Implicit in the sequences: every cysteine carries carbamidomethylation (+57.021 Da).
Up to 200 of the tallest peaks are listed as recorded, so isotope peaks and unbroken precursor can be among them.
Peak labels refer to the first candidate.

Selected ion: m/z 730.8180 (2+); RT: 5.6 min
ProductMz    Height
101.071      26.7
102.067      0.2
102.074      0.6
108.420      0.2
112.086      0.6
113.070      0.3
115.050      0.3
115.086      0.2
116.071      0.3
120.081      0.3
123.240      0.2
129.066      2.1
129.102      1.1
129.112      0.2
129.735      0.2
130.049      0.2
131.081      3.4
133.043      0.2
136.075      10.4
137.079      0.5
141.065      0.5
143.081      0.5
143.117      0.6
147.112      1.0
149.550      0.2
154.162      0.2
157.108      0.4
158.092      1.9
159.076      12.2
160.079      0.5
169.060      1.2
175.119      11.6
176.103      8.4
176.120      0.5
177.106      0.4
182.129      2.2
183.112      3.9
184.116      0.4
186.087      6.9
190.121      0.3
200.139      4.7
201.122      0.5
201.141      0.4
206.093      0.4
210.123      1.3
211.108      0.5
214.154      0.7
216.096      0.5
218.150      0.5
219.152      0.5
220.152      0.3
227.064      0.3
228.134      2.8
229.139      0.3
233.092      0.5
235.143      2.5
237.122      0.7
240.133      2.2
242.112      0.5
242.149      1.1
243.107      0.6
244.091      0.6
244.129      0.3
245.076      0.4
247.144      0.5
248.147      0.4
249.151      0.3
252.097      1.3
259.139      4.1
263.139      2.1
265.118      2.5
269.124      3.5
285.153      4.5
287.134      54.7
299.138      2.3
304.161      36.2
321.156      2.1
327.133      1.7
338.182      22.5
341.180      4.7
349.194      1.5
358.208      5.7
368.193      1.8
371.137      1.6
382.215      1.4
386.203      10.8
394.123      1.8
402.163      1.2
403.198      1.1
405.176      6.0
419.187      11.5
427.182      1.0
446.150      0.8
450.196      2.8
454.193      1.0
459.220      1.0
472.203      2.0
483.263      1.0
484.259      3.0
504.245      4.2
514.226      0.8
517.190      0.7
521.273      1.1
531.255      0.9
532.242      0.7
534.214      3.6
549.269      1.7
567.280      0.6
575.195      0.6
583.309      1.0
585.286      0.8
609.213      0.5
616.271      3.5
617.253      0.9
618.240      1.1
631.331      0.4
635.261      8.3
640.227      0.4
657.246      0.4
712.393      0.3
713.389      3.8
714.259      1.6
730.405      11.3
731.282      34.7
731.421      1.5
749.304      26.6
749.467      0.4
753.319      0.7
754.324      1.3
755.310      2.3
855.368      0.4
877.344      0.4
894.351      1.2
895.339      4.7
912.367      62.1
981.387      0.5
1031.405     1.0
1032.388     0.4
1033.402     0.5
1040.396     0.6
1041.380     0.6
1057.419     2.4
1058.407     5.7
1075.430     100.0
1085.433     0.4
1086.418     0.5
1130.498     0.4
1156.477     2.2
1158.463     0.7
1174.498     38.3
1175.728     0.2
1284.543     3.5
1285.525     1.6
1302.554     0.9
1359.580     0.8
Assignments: y1 +R = 175.12; y2 +E = 304.16; y3 +D = 419.19; y4 +D = 534.21; y5 +T = 635.26; y6 +N = 749.30; y7 +Y = 912.37; y8 +Y = 1075.43; y9 +V = 1174.50; y10 +Q = 1302.55; y11 +G = 1359.58; b2 +TG = 159.08; b3 +Q = 287.13; b4 +V = 386.20; b5 +Y = 549.27; y1-H2O = 157.11; y1-NH3 = 158.09; y3-NH3 = 402.16; y4-NH3 = 517.19; y5-H2O = 617.25; y5-NH3 = 618.24; y7-H2O = 894.35; y7-NH3 = 895.34; y8-H2O = 1057.42; y8-NH3 = 1058.41; y9-H2O = 1156.48; y10-H2O = 1284.54; y10-NH3 = 1285.53; b2-H2O = 141.07; b3-H2O = 269.12; b4-H2O = 368.19; b5-H2O = 531.26; b5-NH3 = 532.24; a2 = 131.08; a3 = 259.14; a4 = 358.21; a5 = 521.27; int. GQ = 186.09; int. QV-CO = 200.14; int. NT = 216.10; int. DE-H2O = 227.06; int. QV = 228.13; int. VY-CO = 235.14; int. DE = 245.08; int. VY = 263.14; int. GQV = 285.15; int. YY-CO = 299.14; int. YY = 327.13; int. NTDD = 446.15; imm(Q) = 101.07; imm(R-NH3) = 112.09; imm(R) = 129.11; imm(Y) = 136.08; imm(Q)+i = 102.07; imm(Y)+i = 137.08; b2+i = 160.08; y1+i = 176.12; int. QV-CO+i = 201.14; int. QV+i = 229.14
First choice: TGQVYYNTDDER, probability 99%
Modified residues: none; Chemical formula: C61H89N17O25; Calculated mass: 1459.6216 Da; Precursor mass error: -0.1 ppm; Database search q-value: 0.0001; Stretches of unproven order: none

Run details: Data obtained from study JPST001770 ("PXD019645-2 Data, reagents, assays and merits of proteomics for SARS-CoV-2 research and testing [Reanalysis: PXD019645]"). Digest: trypsin. Acquisition was done on Orbitrap Fusion Lumos.